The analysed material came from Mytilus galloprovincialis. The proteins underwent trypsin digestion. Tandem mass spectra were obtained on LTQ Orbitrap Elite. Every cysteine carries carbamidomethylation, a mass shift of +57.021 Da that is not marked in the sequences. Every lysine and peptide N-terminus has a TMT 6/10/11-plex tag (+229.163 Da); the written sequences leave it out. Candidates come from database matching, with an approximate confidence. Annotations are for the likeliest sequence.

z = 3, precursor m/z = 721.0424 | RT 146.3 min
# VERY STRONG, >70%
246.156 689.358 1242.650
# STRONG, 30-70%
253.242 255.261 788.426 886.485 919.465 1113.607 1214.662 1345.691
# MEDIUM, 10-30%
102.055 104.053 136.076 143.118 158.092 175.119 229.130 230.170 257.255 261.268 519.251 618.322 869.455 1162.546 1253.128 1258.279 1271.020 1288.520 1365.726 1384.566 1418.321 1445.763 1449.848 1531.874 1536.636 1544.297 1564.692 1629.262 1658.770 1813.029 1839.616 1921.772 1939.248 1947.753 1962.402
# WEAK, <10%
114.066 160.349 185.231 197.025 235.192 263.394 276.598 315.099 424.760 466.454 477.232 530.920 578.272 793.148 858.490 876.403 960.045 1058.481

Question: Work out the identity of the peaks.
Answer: 175.119 is y1 | 246.156 is y2 | 519.251 is y5 | 618.322 is y6 | 689.358 is y7 | 788.426 is y8 | 919.465 is y9 | 1162.546 is y11 | 886.485 is b5 | 1113.607 is b7 | 1242.650 is b8 | 158.092 is y1-NH3 | 229.130 is y2-NH3 | 869.455 is b5-NH3 | 858.490 is a5 | 1214.662 is a8 | 102.055 is imm E | 104.053 is imm M | 230.170 is cleaved tag

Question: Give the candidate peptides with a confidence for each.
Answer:
1. LREEEINEMVAVASDAR - very strong

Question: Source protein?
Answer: Calmodulin (MGAL_10B060266, A0A8B6C2H4), residues 168 to 184 (not unique: other genes encoding it, 1).

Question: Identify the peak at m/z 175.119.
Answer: m/z 175.119 is labelled y1, which refers to the last residue (R), charge 1+.